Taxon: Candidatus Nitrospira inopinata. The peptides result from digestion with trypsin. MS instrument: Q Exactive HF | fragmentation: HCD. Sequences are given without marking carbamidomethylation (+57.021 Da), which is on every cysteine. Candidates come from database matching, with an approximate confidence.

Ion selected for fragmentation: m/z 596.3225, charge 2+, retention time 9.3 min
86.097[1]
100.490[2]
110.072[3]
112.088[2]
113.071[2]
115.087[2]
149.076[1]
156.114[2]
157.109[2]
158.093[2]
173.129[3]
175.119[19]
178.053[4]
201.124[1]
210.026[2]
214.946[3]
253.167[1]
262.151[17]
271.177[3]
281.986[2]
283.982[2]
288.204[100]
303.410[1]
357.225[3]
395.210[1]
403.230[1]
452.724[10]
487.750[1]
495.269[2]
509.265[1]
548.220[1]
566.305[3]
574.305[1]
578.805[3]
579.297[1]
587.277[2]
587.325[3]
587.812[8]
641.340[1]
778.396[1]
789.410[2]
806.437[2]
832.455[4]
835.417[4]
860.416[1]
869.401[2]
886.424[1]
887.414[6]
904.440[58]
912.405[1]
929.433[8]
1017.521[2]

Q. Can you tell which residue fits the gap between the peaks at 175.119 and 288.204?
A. A difference of 113.085 is observed; it matches leucine or isoleucine (L/I), residue mass 113.084.

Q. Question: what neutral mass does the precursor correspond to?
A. First m/z − 1.00728, then × 2: 1190.630 Da.

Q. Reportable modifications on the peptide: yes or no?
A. No, nothing to report.

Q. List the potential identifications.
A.
* SLRGHTHDIR (high, 99%)

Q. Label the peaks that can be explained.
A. 288.20 y(2); 904.44 b(8); 175.12 y(1); 452.72 b(8) 2+; 587.81 precursor-NH3 2+; 887.41 b(8)-NH3; 835.42 y(7); 110.07 imm(H); 271.18 y(2)-NH3; 357.23 b(3); 173.13 a(2); 112.09 imm(R-NH3); 157.11 y(1)-H2O; 1017.52 b(9); 158.09 y(1)-NH3; 789.41 b(7); 86.10 imm(L/I); 778.40 y(6); 403.23 y(3); 509.27 b(9) 2+; 201.12 b(2); 395.21 b(7) 2+; 641.34 y(5); 886.42 b(8)-H2O; 487.75 y(8)-NH3 2+

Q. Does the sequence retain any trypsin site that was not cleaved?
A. The peptide has 1, after R3.

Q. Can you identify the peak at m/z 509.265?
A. m/z: 509.265 | Ion: b(9) 2+ | Description: the first 9 residues (SLRGHTHDI), charge 2+